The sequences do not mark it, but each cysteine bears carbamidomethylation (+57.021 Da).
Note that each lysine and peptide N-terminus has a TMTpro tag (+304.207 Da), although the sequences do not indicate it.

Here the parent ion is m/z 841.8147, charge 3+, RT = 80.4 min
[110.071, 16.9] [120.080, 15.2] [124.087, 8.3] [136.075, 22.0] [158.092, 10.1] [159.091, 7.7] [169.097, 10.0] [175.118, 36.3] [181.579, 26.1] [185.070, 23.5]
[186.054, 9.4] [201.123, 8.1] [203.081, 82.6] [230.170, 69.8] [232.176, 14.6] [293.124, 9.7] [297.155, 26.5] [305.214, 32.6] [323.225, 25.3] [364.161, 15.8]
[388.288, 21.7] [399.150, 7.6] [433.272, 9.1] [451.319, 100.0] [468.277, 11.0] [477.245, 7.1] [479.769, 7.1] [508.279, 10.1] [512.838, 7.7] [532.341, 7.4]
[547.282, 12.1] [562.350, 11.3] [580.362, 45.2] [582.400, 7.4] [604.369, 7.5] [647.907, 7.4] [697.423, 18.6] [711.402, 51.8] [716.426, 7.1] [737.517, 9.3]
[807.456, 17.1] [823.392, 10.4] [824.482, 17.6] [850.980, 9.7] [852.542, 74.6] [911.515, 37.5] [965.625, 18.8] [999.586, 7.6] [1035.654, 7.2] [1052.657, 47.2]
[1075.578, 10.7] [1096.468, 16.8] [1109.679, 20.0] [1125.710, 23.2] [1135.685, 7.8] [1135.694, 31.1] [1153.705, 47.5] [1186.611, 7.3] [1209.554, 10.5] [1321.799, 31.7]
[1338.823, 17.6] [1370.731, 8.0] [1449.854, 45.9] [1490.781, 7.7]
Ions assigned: 451.319: y1; 580.362: y2; 711.402: y3; 824.482: y4; 911.515: y5; 1370.731: y9; 737.517: b1; 852.542: b2; 965.625: b3; 1052.657: b4; 1153.705: b5; 1321.799: b7; 1449.854: b8; 562.350: y2-H2O; 807.456: y4-NH3; 1135.694: b5-H2O; 716.426: b8-H2O++; 1125.710: a5; 169.097: int(PA); 201.123: int(LS); 297.155: int(PAQ); 136.075: immonium Y; 305.214: cleaved tag
Candidate sequences: {"KDLSTPAQYSLMEK": "confident, 99%"}
PTMs: only the fixed ones
Molecular formula: C94[13C]21H190N20[15N]6O33S
Precursor error: -0.5 ppm
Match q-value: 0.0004
Precursor neutral mass: 2522.422 Da
Residues whose order the peaks leave open: P6-A7

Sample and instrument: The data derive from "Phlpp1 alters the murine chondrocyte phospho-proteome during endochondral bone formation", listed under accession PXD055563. The sample is from Mus musculus. Experimental condition: material: chondrocytes; extract: total protein (unenriched); fraction: 01. Digestion: trypsin. Acquisition was done on Orbitrap Fusion Lumos.